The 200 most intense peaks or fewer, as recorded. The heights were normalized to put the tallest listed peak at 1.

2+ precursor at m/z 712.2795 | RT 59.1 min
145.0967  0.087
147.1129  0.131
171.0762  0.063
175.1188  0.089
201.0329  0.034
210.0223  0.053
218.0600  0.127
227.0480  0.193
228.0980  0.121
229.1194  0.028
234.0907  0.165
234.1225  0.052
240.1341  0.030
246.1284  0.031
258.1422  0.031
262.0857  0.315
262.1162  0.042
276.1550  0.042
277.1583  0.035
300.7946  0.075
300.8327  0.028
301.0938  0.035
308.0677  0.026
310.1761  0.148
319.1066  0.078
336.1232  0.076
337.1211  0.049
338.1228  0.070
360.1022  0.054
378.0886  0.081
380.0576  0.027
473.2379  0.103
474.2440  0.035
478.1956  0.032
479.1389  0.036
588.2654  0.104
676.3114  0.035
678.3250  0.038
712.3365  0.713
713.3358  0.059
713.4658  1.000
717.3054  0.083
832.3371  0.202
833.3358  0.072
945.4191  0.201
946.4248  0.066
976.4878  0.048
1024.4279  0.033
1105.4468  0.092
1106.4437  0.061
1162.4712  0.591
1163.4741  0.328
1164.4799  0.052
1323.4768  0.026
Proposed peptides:
1) TC(+57.02)GC(+57.02)LDEDYYK: confident
PTMs: carbamidomethylation on C2 and carbamidomethylation on C4 | Monoisotopic mass: 1422.5432 Da
Fragment assignments: 147.11 [y1], 218.06 [internal-C(+57.02)G], 229.12 [internal-LD], 234.09 [a2], 262.09 [b2], 301.09 [b3-H2O], 310.18 [y2], 319.11 [b3], 360.10 [internal-DED], 378.09 [internal-C(+57.02)GC(+57.02)], 473.24 [y3], 474.24 [y3 M+1], 479.14 [b4], 588.27 [y4], 717.31 [y5], 832.34 [y6], 833.34 [y6 M+1], 945.42 [y7], 946.42 [y7 M+1], 1105.45 [y8], 1106.44 [y8 M+1], 1162.47 [y9], 1163.47 [y9 M+1], 1164.48 [y9 M+2]

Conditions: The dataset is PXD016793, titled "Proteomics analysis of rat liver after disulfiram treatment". The analysed material came from Rattus norvegicus. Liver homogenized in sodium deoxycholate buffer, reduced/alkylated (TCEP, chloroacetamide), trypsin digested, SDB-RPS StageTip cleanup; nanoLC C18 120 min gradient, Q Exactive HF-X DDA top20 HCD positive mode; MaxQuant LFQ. Sample conditions: strain: Sprague-Dawley; material: liver; treatment: none (standard diet alone); dose: 0 mg/kg body weight; medium: standard diet; time: 12 weeks. Proteins were cut into peptides with trypsin. Fragmented using HCD.